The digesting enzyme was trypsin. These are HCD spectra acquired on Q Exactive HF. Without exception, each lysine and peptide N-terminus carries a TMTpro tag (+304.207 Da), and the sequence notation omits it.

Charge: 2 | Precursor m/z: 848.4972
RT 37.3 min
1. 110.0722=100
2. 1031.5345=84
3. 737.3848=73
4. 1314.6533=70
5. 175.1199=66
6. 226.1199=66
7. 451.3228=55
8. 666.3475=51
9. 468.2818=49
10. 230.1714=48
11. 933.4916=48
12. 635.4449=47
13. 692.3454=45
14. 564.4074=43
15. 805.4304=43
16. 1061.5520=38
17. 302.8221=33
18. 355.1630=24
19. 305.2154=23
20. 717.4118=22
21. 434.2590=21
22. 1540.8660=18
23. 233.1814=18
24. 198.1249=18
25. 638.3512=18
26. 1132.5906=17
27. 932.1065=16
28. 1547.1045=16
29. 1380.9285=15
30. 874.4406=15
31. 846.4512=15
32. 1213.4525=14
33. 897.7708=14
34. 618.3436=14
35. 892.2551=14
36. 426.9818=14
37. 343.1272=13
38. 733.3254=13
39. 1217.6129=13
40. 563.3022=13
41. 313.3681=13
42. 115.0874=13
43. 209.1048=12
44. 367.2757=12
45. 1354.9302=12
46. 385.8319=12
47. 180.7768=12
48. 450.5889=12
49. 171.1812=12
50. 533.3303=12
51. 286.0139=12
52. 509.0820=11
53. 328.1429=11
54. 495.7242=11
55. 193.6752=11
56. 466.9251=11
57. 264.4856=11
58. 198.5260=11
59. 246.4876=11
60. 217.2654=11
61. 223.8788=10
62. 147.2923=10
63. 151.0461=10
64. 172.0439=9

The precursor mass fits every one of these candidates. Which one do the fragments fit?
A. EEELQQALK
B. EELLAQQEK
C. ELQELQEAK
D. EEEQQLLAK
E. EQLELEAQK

A fits best.

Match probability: 0.99
What each peak is: 305.22 intact tag, 434.26 b1, 451.32 y1, 563.30 b2, 564.41 y2, 635.44 y3, 692.35 b3, 805.43 b4, 933.49 b5, 1061.55 b6, 1132.59 b7